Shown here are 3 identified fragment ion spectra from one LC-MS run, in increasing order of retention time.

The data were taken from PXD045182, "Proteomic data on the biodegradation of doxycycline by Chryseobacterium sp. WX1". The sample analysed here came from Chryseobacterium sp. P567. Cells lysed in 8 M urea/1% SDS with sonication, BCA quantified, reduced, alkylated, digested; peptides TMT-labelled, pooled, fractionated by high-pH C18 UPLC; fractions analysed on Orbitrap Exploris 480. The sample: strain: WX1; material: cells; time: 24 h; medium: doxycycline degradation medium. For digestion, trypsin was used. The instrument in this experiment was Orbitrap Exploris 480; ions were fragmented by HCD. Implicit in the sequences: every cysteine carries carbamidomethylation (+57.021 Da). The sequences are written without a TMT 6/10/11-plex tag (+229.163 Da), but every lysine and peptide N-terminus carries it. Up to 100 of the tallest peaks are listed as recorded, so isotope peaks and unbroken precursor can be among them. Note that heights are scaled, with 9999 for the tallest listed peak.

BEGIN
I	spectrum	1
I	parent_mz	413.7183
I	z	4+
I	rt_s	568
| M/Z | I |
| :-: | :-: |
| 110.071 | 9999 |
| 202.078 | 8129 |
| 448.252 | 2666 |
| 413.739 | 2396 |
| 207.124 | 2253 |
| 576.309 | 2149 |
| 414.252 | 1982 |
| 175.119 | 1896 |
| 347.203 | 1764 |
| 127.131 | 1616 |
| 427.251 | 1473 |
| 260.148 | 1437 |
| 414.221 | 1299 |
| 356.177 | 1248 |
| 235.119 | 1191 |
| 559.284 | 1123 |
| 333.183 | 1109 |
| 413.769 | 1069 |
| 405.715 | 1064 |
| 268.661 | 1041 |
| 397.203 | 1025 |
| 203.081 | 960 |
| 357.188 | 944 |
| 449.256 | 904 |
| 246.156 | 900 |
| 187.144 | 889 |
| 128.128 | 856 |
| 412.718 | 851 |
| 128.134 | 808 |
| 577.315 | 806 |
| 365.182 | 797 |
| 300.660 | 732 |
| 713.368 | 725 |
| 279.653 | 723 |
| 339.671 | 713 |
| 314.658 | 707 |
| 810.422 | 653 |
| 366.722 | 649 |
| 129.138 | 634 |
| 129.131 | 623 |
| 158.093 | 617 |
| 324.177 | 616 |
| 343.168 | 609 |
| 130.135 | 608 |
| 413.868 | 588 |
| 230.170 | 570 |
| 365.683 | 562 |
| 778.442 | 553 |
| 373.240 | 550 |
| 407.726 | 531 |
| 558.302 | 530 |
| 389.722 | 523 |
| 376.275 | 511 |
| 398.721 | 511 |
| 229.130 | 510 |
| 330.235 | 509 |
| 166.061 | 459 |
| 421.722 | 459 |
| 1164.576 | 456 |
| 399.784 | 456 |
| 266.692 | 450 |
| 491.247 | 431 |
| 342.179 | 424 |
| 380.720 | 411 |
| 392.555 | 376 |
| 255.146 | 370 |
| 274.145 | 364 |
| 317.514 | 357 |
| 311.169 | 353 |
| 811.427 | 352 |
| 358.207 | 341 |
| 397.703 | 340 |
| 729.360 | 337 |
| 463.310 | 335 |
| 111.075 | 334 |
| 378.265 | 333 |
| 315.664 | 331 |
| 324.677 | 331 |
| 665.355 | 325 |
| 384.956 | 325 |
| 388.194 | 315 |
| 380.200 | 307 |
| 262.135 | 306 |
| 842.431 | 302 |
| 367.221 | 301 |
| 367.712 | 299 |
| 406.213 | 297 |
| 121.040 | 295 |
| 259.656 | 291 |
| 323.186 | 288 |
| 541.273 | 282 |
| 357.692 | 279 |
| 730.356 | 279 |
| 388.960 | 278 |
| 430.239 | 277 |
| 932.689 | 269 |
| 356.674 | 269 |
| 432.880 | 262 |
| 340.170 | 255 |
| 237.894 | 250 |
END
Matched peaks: 175.119 -> y1 | 246.156 -> y2 | 347.203 -> y3 | 448.252 -> y4 | 576.309 -> y5 | 713.368 -> y6 | 357.188 -> y6^2 | 810.422 -> y7 | 405.715 -> y7^2 | 491.247 -> b2 | 314.658 -> b3^2 | 729.360 -> b4 | 365.182 -> b4^2 | 842.431 -> b5 | 421.722 -> b5^2 | 158.093 -> y1-NH3 | 229.130 -> y2-NH3 | 430.239 -> y4-H2O | 558.302 -> y5-H2O | 559.284 -> y5-NH3 | 279.653 -> y5-H2O^2 | 397.203 -> y7-NH3^2 | 427.251 -> b2-CH4SO | 665.355 -> b4-CH4SO | 356.177 -> b4-H2O^2 | 778.442 -> b5-CH4SO | 207.124 -> internal-PH-CO | 235.119 -> internal-PH | 110.071 -> imm(H) | 230.170 -> whole tag | 127.131 -> reporter ion | 128.128 -> reporter ion | 128.134 -> reporter ion | 129.131 -> reporter ion | 129.138 -> reporter ion | 130.135 -> reporter ion | 111.075 -> imm(H)+i | 357.692 -> y6^2+i | 365.683 -> b4^2+i | 397.703 -> y7-NH3^2+i | 406.213 -> y7^2+i | 449.256 -> y4+i | 577.315 -> y5+i | 811.427 -> y7+i
Candidates:
  M[+15.9949]NHTIPHQTTAR (prob. 99%)
Theoretical neutral mass: 1650.8463 Da | Share of listed intensity explained: 55%

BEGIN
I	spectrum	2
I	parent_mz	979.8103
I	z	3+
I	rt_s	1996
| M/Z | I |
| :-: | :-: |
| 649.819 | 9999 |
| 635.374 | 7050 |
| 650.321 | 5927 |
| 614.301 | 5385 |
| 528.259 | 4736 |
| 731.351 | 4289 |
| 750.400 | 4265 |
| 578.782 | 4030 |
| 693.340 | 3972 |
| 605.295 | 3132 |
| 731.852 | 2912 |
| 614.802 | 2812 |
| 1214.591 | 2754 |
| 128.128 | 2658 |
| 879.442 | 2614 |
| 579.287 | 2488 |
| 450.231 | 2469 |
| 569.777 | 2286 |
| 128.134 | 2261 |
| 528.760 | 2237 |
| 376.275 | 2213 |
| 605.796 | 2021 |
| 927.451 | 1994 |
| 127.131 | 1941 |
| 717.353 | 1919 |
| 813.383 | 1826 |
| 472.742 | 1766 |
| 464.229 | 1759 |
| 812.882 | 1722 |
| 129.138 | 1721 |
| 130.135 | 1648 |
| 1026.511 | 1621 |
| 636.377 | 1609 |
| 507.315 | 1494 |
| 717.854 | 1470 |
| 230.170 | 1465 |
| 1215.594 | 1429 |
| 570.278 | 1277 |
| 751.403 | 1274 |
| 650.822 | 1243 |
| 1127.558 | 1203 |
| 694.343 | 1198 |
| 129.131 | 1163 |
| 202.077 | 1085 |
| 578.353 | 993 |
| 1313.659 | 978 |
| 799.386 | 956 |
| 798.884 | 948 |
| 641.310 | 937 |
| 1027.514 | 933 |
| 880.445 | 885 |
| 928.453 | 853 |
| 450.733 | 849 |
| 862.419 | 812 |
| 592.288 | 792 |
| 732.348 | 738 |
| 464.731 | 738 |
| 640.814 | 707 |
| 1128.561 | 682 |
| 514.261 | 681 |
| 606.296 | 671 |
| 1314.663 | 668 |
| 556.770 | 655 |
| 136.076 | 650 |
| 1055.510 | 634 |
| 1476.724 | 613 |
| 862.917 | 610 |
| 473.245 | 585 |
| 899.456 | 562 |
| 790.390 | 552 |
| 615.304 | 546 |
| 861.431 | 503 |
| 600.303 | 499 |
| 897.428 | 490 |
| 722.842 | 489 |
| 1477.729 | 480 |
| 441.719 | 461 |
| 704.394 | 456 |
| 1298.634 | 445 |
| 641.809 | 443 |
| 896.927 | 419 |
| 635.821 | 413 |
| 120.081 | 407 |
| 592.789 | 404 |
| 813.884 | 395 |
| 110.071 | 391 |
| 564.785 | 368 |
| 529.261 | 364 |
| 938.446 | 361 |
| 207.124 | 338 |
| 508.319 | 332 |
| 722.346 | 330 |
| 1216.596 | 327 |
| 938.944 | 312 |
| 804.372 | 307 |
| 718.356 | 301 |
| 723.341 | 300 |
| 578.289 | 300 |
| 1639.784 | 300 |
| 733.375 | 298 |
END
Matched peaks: 376.275 -> y1 | 507.315 -> y2 | 578.353 -> y3 | 635.374 -> y4 | 750.400 -> y5 | 879.442 -> y6 | 1026.511 -> y7 | 1127.558 -> y8 | 1214.591 -> y9 | 1313.659 -> y10 | 1476.724 -> y11 | 1639.784 -> y12 | 693.340 -> b4 | 790.390 -> b5 | 927.451 -> b6 | 464.229 -> b6^2 | 1055.510 -> b7 | 528.259 -> b7^2 | 578.782 -> b8^2 | 614.301 -> b9^2 | 1298.634 -> b10 | 649.819 -> b10^2 | 731.351 -> b11^2 | 812.882 -> b12^2 | 862.419 -> b13^2 | 733.375 -> y5-NH3 | 861.431 -> y6-H2O | 569.777 -> b8-H2O^2 | 605.295 -> b9-H2O^2 | 640.814 -> b10-H2O^2 | 641.310 -> b10-NH3^2 | 722.346 -> b11-H2O^2 | 722.842 -> b11-NH3^2 | 804.372 -> b12-NH3^2 | 896.927 -> b14-H2O^2 | 899.456 -> a6 | 1027.514 -> a7 | 606.296 -> internal-PHQTAA | 110.071 -> imm(H) | 120.081 -> imm(F) | 136.076 -> imm(Y) | 230.170 -> whole tag | 127.131 -> reporter ion | 128.128 -> reporter ion | 128.134 -> reporter ion | 129.131 -> reporter ion | 129.138 -> reporter ion | 130.135 -> reporter ion | 464.731 -> b6^2+i | 508.319 -> y2+i | 528.760 -> b7^2+i | 529.261 -> b7^2+2i | 570.278 -> b8-H2O^2+i | 579.287 -> b8^2+i | 605.796 -> b9-H2O^2+i | 614.802 -> b9^2+i | 615.304 -> b9^2+2i | 636.377 -> y4+i | 641.809 -> b10-NH3^2+i | 650.321 -> b10^2+i | 650.822 -> b10^2+2i | 694.343 -> b4+i | 723.341 -> b11-NH3^2+i | 731.852 -> b11^2+i | 732.348 -> b11^2+2i | 751.403 -> y5+i | 813.383 -> b12^2+i | 813.884 -> b12^2+2i | 862.917 -> b13^2+i | 880.445 -> y6+i | 897.428 -> b14-H2O^2+i | 928.453 -> b6+i | 1128.561 -> y8+i | 1215.594 -> y9+i | 1216.596 -> y9+2i | 1314.663 -> y10+i | 1477.729 -> y11+i
Candidates:
  YGENPHQTAAYYVSTFEN[+0.9840]GAMK (prob. 99%)
Theoretical neutral mass: 2936.4057 Da | Share of listed intensity explained: 88%

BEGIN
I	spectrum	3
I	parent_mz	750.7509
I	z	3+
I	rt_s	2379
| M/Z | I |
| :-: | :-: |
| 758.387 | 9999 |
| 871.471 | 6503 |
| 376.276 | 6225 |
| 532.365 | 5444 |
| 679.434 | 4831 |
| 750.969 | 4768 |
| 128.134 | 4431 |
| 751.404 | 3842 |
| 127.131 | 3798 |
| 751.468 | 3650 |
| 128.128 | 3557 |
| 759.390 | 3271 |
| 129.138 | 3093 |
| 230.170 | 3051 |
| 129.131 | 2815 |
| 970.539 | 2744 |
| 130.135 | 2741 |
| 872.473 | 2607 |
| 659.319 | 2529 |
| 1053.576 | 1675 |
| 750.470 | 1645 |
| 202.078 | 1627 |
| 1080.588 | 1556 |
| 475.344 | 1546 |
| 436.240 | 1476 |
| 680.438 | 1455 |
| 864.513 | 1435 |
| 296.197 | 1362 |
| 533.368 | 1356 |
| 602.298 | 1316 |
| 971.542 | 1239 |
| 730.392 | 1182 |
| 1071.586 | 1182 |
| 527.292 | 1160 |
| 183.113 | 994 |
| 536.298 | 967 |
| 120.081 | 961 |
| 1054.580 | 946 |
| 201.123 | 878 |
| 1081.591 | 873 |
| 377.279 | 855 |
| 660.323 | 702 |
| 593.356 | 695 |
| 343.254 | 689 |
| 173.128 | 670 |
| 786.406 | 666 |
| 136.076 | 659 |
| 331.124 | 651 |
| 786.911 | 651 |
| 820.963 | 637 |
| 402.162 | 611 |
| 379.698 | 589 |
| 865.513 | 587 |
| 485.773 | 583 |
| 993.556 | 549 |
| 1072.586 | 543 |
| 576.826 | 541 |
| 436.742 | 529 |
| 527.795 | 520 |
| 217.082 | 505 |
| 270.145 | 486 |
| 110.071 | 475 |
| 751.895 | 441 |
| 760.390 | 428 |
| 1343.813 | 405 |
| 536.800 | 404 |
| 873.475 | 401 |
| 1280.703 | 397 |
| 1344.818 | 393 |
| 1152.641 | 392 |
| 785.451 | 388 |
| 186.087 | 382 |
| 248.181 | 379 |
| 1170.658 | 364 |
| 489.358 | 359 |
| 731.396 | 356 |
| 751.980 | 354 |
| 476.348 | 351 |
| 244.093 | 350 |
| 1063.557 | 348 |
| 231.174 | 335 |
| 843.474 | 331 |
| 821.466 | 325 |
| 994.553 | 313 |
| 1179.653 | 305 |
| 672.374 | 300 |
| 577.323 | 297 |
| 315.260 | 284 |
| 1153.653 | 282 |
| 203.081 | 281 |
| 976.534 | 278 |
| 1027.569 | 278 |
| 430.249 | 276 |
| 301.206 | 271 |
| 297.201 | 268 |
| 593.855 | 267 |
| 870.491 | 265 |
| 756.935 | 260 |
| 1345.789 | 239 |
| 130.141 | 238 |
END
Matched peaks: 376.276 -> y1 | 475.344 -> y2 | 532.365 -> y3 | 679.434 -> y4 | 864.513 -> y6 | 993.556 -> y7 | 1080.588 -> y8 | 1179.653 -> y9 | 1280.703 -> y10 | 301.206 -> b1 | 430.249 -> b2 | 602.298 -> b4 | 659.319 -> b5 | 758.387 -> b6 | 871.471 -> b7 | 970.539 -> b8 | 1071.586 -> b9 | 1170.658 -> b10 | 976.534 -> y7-NH3 | 1063.557 -> y8-NH3 | 1053.576 -> b9-H2O | 1152.641 -> b10-H2O | 730.392 -> a6 | 843.474 -> a7 | 173.128 -> internal-VT-CO | 183.113 -> internal-VT-H2O | 186.087 -> internal-NA | 201.123 -> internal-VT | 217.082 -> internal-SQ[+0.9840] | 244.093 -> internal-Q[+0.9840]N | 331.124 -> internal-SQ[+0.9840]N | 402.162 -> internal-SQ[+0.9840]NA | 120.081 -> imm(F) | 230.170 -> whole tag | 127.131 -> reporter ion | 128.128 -> reporter ion | 128.134 -> reporter ion | 129.131 -> reporter ion | 129.138 -> reporter ion | 130.135 -> reporter ion | 130.141 -> reporter ion | 231.174 -> whole tag+i | 377.279 -> y1+i | 476.348 -> y2+i | 533.368 -> y3+i | 660.323 -> b5+i | 680.438 -> y4+i | 731.396 -> a6+i | 759.390 -> b6+i | 760.390 -> b6+2i | 865.513 -> y6+i | 872.473 -> b7+i | 873.475 -> b7+2i | 971.542 -> b8+i | 994.553 -> y7+i | 1054.580 -> b9-H2O+i | 1072.586 -> b9+i | 1081.591 -> y8+i | 1153.653 -> b10-H2O+i
Candidates:
  AEGN[+0.9840]GVIVTVSQ[+0.9840]NAFGVK (prob. 90%)
Theoretical neutral mass: 2249.2309 Da | Share of listed intensity explained: 74%